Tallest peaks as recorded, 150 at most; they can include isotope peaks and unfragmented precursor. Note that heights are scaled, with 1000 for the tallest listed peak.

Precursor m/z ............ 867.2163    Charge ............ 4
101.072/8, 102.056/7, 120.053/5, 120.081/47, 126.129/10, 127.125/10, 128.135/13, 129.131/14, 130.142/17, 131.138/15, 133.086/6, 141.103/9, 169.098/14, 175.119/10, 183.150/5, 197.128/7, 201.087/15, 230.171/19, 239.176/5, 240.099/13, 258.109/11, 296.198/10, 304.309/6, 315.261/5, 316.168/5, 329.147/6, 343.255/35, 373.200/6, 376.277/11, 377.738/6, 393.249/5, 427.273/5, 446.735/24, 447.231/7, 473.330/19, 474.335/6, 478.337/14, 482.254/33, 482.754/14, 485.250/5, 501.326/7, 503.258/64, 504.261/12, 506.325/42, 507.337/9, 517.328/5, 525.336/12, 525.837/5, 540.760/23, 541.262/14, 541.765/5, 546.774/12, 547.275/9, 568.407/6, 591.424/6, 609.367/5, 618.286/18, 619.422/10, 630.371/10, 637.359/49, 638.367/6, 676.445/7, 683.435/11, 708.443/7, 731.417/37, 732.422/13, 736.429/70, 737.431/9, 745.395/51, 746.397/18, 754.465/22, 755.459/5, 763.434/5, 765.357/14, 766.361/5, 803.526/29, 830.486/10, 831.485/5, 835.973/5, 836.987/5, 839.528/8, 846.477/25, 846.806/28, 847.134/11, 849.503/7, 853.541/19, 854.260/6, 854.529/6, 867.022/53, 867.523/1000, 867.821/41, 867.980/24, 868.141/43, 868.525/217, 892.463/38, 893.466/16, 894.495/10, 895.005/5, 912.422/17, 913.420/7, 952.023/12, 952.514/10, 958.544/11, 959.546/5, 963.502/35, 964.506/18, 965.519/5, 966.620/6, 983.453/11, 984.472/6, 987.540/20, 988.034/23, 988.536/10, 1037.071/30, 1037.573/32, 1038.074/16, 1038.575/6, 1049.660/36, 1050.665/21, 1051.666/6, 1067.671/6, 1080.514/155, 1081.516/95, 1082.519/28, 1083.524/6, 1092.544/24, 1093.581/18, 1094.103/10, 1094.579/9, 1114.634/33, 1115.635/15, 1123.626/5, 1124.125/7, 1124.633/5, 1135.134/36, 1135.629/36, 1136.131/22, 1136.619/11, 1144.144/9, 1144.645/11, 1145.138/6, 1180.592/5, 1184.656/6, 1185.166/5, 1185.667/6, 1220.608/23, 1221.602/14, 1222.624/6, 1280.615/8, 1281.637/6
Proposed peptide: (tmt)-SLAEDFAEQPIK(tmt)DAVITVPAFFN(deam)QAER, 98%
Modifications: a TMT 6/10/11-plex tag on the N-terminus, a TMT 6/10/11-plex tag on K12 and deamidation on N23
Molecular formula: C152[13C]8H247N35[15N]2O48
Precursor mass error: +3.7 ppm
Bond coverage: 20 of 26
Protein: Hypoxia up-regulated protein 1 (Hyou1, Q63617)
Residues: 159-185
Residues whose order the peaks leave open: S1-A3, P10-K12, Q24-E26
Matched peaks: 101.072 [imm. Q], 102.056 [imm. E], 120.081 [imm. F], 126.129 [reporter], 127.125 [reporter], 128.135 [reporter], 129.131 [reporter], 130.142 [reporter], 131.138 [reporter], 141.103 [int PA-CO], 169.098 [int PA], 175.119 [y1], 197.128 [int VP], 201.087 [int AE], 230.171 [tag ion], 240.099 [int EQ-H2O], 258.109 [int EQ], 316.168 [int PAF], 329.147 [int AEQ], 473.330 [a3], 474.335 [a3 isotope], 485.250 [y4-H2O], 501.326 [b3], 503.258 [y4], 504.261 [y4 isotope], 540.760 [y9^2+], 541.262 [y9^2+ isotope], 541.765 [y9^2+ 2nd isotope], 568.407 [int PIK(tmt)], 618.286 [y5], 630.371 [b4], 683.435 [int PIK(tmt)D], 745.395 [b5], 746.397 [b5 isotope], 754.465 [int PIK(tmt)DA], 765.357 [y6], 766.361 [y6 isotope], 853.541 [int PIK(tmt)DAV], 892.463 [b6], 893.466 [b6 isotope], 894.495 [b12^2+], 895.005 [b12^2+ isotope], 912.422 [y7], 913.420 [y7 isotope], 952.023 [b13^2+], 963.502 [b7], 964.506 [b7 isotope], 983.453 [y8], 987.540 [b14^2+], 988.034 [b14^2+ isotope], 988.536 [b14^2+ 2nd isotope], 1037.071 [b15^2+], 1037.573 [b15^2+ isotope], 1038.074 [b15^2+ 2nd isotope], 1038.575 [b15^2+ 3rd isotope], 1080.514 [y9], 1081.516 [y9 isotope], 1082.519 [y9 2nd isotope], 1083.524 [y9 3rd isotope], 1092.544 [b8], 1114.634 [y18-H2O^2+], 1123.626 [y18^2+], 1124.125 [y18^2+ isotope], 1124.633 [y18^2+ 2nd isotope], 1135.134 [b17-H2O^2+], 1135.629 [b17-H2O^2+ isotope], 1136.131 [b17-H2O^2+ 2nd isotope], 1144.144 [b17^2+], 1144.645 [b17^2+ isotope], 1145.138 [b17^2+ 2nd isotope], 1184.656 [b18-H2O^2+], 1185.166 [b18-H2O^2+ isotope], 1185.667 [b18-H2O^2+ 2nd isotope], 1220.608 [b9], 1221.602 [b9 isotope], 1280.615 [y11]

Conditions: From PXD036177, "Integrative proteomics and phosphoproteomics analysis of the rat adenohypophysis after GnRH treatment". Organism: Rattus norvegicus. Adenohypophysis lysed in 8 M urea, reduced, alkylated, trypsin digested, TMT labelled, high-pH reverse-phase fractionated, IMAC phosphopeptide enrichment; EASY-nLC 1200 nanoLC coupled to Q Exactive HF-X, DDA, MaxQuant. Recorded for this sample: material: adenohypophysis; multiplexed conditions: negative control and GnRH (gonadorelin) treated. Digestion enzyme: trypsin. The fragmentation method was HCD.